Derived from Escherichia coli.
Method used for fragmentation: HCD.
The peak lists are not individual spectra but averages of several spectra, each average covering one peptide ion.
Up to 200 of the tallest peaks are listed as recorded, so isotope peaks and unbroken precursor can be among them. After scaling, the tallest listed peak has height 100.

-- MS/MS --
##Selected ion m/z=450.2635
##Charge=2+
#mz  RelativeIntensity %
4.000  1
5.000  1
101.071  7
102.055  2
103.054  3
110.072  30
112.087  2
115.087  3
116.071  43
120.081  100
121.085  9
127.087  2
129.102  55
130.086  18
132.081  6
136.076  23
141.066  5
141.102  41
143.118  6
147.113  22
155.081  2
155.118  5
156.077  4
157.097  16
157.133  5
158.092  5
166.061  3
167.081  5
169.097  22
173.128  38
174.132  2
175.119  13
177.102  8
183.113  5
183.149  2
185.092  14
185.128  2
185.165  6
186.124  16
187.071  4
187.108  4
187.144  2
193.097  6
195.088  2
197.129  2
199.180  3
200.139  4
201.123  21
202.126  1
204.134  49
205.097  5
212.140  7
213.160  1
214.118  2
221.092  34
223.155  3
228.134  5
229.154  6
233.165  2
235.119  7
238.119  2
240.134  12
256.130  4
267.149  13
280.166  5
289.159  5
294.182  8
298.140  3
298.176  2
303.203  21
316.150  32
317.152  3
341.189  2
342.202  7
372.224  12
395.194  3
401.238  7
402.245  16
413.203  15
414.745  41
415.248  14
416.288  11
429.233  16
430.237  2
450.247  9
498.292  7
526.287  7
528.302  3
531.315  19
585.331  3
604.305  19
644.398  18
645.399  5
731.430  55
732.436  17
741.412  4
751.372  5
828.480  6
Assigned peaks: 147.113 [y1+] | 204.134 [y2+] | 303.203 [y3+] | 416.288 [y4+] | 531.315 [y5+] | 644.398 [y6+] | 731.430 [y7+] | 828.480 [y8+] | 414.745 [y8++] | 169.097 [b2+] | 256.130 [b3+] | 129.102 [y1-H2O+] | 130.086 [y1-NH3+] | 186.124 [y2-H2O+] | 187.108 [y2-NH3+] | 238.119 [b3-H2O+] | 141.102 [a2+] | 228.134 [a3+] | 280.166 [internal PSL-H2O] | 298.140 [internal SLD-H2O] | 298.176 [internal PSL] | 316.150 [internal SLD] | 342.202 [internal LDL] | 413.203 [internal PSLD] | 429.233 [internal SLDL] | 526.287 [internal PSLDL] | 317.152 [internal SLD isotope] | 415.248 [y8++ isotope] | 430.237 [internal SLDL isotope] | 645.399 [y6+ isotope] | 732.436 [y7+ isotope]
Putative peptide: APSLDLVGK
ID confidence: secure, 99%
Chemical formula: C40H70N10O13
Monoisotopic mass: 898.5124 Da
Explained intensity: 47%
Protein: Alkyl hydroperoxide reductase C (ahpC, P0AE08)
Residues: 178-186
Taxon: Escherichia coli